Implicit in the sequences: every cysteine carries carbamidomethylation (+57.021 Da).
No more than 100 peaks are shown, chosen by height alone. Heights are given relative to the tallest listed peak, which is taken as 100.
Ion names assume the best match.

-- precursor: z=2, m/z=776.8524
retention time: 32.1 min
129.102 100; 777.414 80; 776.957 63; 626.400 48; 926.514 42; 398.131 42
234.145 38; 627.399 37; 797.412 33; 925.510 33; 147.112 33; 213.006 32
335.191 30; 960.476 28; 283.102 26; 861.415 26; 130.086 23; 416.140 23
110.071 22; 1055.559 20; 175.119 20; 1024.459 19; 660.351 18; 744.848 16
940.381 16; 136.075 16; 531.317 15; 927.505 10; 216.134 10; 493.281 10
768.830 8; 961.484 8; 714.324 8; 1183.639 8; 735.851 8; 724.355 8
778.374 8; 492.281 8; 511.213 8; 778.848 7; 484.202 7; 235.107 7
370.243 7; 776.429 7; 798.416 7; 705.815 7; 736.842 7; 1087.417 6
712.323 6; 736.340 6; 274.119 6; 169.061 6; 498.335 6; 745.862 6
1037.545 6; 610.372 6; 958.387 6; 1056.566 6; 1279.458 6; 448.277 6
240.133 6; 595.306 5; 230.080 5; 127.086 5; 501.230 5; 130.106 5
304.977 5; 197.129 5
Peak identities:
Imm-H: 110.071
y1-H2O: 129.102
y1-NH3: 130.086
y1-H2O iso1: 130.106
Imm-Y: 136.075
y1: 147.112
b2-H2O: 169.061
y2-H2O: 216.134
y2: 234.145
b3-H2O: 283.102
y3: 335.191
b4-H2O: 398.131
b4: 416.140
y4: 448.277
b5-H2O: 511.213
y5: 595.306
y6-CH4SO: 660.351
y12^2+: 712.323
y6: 724.355
parent-CH4SO^2+: 744.848
y7-CH4SO: 797.412
y7-CH4SO iso1: 798.416
y7: 861.415
b8-H2O: 940.381
b8: 958.387
y8-CH4SO: 960.476
y8-CH4SO iso1: 961.484
y8: 1024.459
b9-H2O: 1087.417
Candidates:
- EGNDLYHEM[+15.9949]ITSK, very high, 99%
Mods: oxidation on M9 | Cleavages seen: 10 of 12 | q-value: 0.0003

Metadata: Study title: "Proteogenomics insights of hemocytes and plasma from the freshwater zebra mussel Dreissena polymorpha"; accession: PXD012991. The sample analysed here came from Dreissena polymorpha. The protease here was trypsin. Instrument for these spectra: Q Exactive.